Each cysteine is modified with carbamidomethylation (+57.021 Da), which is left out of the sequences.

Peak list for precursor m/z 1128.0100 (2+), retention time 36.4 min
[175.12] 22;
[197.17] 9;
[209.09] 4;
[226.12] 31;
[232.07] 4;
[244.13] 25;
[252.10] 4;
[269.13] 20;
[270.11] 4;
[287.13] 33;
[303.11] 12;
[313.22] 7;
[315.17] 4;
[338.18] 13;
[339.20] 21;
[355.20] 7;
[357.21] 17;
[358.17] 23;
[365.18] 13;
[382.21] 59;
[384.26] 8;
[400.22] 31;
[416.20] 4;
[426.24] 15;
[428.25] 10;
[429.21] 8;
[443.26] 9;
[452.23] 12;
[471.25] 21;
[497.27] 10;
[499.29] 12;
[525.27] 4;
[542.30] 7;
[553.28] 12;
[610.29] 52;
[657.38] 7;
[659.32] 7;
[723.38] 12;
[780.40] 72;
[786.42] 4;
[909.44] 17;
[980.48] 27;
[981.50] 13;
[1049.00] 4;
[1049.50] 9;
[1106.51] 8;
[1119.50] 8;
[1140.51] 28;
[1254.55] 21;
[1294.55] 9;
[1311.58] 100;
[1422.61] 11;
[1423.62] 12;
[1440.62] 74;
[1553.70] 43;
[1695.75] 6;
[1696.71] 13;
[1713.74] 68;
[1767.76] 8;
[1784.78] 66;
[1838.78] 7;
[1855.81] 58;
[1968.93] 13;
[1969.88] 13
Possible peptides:
1) [+43.0058]-DKLAACLEGNCAEGLGTNYR	confident
Chemical formula: C91H147N29O34S2; Monoisotopic mass: 2254.0107 Da; Error: -2.3 ppm; Intensity explained: 78%; Taxon: Homo sapiens; Order taken from the database: none
Marked peaks:
1311.58 → y12
1440.62 → y13
780.40 → y7
1713.74 → y15
1784.78 → y16
382.21 → b3-18
1855.81 → y17
610.29 → y5
1553.70 → y14
287.13 → b2
400.22 → b3
1140.51 → y10
980.48 → y9
175.12 → y1
1254.55 → y11
471.25 → b4
269.13 → b2-18
909.44 → y8
1696.71 → y15-17
338.18 → y2
303.11 → int(AAC)
452.23 → y3
723.38 → y6
553.28 → y4
1423.62 → y13-18 isotope
1422.61 → y13-18
1049.50 → y19^2 isotope
443.26 → a4
1294.55 → y12-17
384.26 → int(KLAA)
1767.76 → y16-17
1119.50 → parent-17^2
1838.78 → y17-17
542.30 → b5
313.22 → int(KLA)
270.11 → b2-17
416.20 → int(LAAC)
232.07 → int(AC)
1049.00 → y19^2
525.27 → b5-17

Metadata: The sample comes from Homo sapiens. Recorded for this sample: material: lung tissue; clinical group: adjacent non-tumor lung; method: label-free LC-MS/MS, Q Exactive, basic reversed-phase fractionation; fraction: bRPLC fraction 12. Digestion of the proteins employed trypsin. The fragments were produced by HCD.